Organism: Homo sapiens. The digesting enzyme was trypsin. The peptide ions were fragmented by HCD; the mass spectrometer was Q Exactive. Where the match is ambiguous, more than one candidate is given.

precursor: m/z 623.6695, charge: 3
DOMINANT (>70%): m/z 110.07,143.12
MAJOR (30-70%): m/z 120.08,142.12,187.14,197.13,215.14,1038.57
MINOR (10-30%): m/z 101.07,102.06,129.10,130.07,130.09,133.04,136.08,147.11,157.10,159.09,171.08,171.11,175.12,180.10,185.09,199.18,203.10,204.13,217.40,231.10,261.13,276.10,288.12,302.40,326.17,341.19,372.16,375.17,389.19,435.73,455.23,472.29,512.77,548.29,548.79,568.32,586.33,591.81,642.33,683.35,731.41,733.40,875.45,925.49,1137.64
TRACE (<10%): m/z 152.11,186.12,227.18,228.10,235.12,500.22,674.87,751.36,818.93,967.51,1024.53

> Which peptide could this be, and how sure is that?
ITELM[+15.9949]QVLK[+114.0429]DLNHGK
Reliability: confident, 99%
Could also be: none found

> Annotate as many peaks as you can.
  110.07 imm H
  187.14 a2
  215.14 b2
  197.13 b2-H2O
  1038.57 y8
  129.10 y1-H2O
  683.35 y6
  147.11 y1
  101.07 imm Q
  204.13 y2
  925.49 y7
  568.32 y5
  341.19 y3
  130.09 y1-NH3
  389.19 LM[+15.9949]Q internal
  326.17 b3-H2O
  375.17 M[+15.9949]QV internal
  1137.64 y9
  455.23 y4
  102.06 imm E
  186.12 y2-H2O
  818.93 y13-H2O++

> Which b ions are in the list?
b2.

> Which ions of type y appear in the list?
y1, y2, y3, y4, y5, y6, y7, y8 and y9.

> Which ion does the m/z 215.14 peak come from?
It is b2 at m/z 215.14: the first 2 residues (IT), charge 1+.